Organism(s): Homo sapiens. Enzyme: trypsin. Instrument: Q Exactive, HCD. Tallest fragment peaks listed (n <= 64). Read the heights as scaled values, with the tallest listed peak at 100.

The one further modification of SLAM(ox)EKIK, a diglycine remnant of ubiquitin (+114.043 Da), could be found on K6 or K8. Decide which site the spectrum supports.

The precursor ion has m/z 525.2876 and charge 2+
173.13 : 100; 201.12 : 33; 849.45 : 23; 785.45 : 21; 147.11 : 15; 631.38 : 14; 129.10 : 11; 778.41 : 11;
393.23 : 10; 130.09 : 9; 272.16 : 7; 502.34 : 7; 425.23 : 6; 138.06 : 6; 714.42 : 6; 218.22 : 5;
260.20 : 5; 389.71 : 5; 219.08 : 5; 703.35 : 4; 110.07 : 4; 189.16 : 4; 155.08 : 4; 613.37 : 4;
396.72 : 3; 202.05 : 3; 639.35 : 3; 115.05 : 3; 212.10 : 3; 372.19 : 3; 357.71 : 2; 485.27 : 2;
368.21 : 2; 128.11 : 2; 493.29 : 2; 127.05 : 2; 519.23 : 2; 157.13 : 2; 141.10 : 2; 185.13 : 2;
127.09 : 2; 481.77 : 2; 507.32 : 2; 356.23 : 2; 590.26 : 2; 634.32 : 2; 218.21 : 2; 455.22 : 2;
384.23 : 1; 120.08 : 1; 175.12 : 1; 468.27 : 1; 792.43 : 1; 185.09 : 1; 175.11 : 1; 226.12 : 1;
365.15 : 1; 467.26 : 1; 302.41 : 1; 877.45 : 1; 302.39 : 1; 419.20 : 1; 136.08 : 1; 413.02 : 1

Position of the modification: K6. Written out: SLAM(ox)EK(gg)IK. What is seen for y_1 at 147.11 and y_2 at 260.20 fits K6 and does not fit K8.

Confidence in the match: 99%
Marked peaks: 173.13 is a_2 | 201.12 is b_2 | 849.45 is y_6 | 785.45 is y_6-CH4SO | 147.11 is y_1 | 631.38 is y_4 | 129.10 is y_1-H2O | 778.41 is y_5 | 393.23 is y_6-CH4SO++ | 130.09 is y_1-NH3 | 272.16 is b_3 | 502.34 is y_3 | 425.23 is y_6++ | 714.42 is y_5-CH4SO | 260.20 is y_2 | 389.71 is y_5++ | 219.08 is int. AM(ox) | 613.37 is y_4-H2O | 372.19 is int. EK(gg) | 357.71 is y_5-CH4SO++ | 485.27 is int. EK(gg)I | 493.29 is parent-CH4SO++ | 519.23 is int. M(ox)EK(gg) | 157.13 is int. LA-CO | 185.13 is int. LA | 481.77 is y_7++ | 356.23 is int. K(gg)I | 590.26 is int. AM(ox)EK(gg) | 467.26 is int. EK(gg)I-H2O | 419.20 is b_4